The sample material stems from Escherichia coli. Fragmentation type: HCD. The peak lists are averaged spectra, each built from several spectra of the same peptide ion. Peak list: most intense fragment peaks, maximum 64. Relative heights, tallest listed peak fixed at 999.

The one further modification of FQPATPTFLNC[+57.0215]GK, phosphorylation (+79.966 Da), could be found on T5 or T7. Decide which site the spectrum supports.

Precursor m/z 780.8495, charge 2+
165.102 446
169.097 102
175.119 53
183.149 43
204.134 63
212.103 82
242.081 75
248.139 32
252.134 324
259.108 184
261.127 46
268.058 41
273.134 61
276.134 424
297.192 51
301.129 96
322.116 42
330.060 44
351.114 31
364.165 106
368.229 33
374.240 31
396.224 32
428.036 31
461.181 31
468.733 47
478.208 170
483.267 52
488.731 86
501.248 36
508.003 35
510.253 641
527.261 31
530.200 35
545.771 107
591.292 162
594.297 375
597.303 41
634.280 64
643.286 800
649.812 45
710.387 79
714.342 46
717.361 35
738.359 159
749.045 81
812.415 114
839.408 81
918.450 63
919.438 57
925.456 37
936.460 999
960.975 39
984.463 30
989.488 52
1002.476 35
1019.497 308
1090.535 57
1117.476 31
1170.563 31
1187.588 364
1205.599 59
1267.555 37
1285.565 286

T5 carries the modification: FQPAT[+79.9663]PTFLNC[+57.0215]GK. Fits T5, not T7: y8++ at 468.733, y7 at 839.408 and y8 at 936.460.

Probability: 99%
Ions assigned: 169.097 is int(PA), 204.134 is y2, 248.139 is a2, 259.108 is b2-NH3, 276.134 is b2, 364.165 is y3, 461.181 is y4-NH3, 468.733 is y8++, 478.208 is y4, 510.253 is y9-H3PO4++, 527.261 is b5-H3PO4, 545.771 is y10-H3PO4++, 591.292 is y5, 594.297 is y11-H3PO4++, 634.280 is y11-H2O++, 643.286 is y11++, 738.359 is y6, 839.408 is y7, 918.450 is y8-H2O, 919.438 is y8-NH3, 936.460 is y8, 1019.497 is y9-H3PO4, 1090.535 is y10-H3PO4, 1117.476 is y9, 1187.588 is y11-H3PO4, 1267.555 is y11-H2O, 1285.565 is y11